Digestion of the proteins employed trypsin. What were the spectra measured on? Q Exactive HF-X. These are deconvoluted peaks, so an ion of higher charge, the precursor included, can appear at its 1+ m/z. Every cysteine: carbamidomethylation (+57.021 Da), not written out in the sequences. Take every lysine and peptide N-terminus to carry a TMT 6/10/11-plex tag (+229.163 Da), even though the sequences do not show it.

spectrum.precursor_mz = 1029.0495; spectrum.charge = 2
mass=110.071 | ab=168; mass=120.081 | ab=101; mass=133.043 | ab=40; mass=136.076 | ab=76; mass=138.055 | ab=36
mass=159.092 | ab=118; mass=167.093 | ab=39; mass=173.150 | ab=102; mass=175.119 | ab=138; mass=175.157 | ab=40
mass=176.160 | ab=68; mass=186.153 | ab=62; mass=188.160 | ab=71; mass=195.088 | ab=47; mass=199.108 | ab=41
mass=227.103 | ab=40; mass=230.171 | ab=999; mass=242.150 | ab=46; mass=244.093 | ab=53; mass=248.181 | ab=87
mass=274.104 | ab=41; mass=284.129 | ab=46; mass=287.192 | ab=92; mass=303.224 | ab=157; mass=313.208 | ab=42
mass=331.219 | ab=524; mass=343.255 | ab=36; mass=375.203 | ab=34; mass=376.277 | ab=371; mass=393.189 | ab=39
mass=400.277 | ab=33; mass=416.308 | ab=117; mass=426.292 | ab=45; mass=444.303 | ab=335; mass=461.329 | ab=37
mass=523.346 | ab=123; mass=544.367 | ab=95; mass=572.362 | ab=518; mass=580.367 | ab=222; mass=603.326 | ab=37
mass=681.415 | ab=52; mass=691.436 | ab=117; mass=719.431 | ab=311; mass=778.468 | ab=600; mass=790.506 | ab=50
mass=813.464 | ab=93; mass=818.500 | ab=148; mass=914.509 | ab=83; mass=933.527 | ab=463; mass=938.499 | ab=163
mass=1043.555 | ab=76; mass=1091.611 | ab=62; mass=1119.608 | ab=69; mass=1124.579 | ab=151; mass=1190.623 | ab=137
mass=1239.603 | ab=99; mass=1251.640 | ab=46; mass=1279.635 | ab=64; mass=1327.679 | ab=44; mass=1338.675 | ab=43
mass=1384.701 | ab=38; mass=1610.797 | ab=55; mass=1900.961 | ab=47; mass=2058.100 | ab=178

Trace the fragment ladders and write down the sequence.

At charge 2+, a precursor m/z of 1029.0495 gives a neutral mass of 2056.084 Da.

Start at 19.018 (water plus a proton) and follow the y series from the C-terminus:
y1 376.277: +357.259 = K(+229.16)
y2 523.346: +147.069 = F
y3 580.367: +57.021 = G
y4 681.415: +101.048 = T
y5 778.468: +97.053 = P
y6 938.499: +160.031 = C(+57.02)
y7 1124.579: +186.080 = W
y8 1239.603: +115.024 = D
y9 1338.675: +99.072 = V
Delta (MH+ - last y): 718.42 = an unassigned stretch

b ladder, read from the N-terminal end, beginning with a proton (1.007):
b1 331.219: +330.212 = T with the terminal +229.16
b2 444.303: +113.084 = L/I
b3 572.362: +128.059 = Q
b4 719.431: +147.069 = F
b5 818.500: +99.069 = V
b6 933.527: +115.027 = D
b7 1119.608: +186.081 = W
b8 1279.635: +160.027 = C(+57.02)

The spectrum matches TIQFVDWCPTGFK, whose calculated mass is 2056.086 Da. The masses do not tell L from I, so that choice is not read from the ladders.

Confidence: 99%
Peak annotations: 120.081 imm. F; 133.043 imm. C(cam); 159.092 imm. W; 199.108 internal-PT; 230.171 cleaved tag; 242.150 internal-IQ; 303.224 a1; 331.219 b1; 375.203 internal-QFV; 376.277 y1; 416.308 a2; 426.292 b2-18; 444.303 b2; 523.346 y2; 544.367 a3; 572.362 b3; 580.367 y3; 681.415 y4; 691.436 a4; 719.431 b4; 778.468 y5; 790.506 a5; 818.500 b5; 933.527 b6; 938.499 y6; 1091.611 a7; 1119.608 b7; 1124.579 y7; 1239.603 y8; 1251.640 a8; 1279.635 b8; 1338.675 y9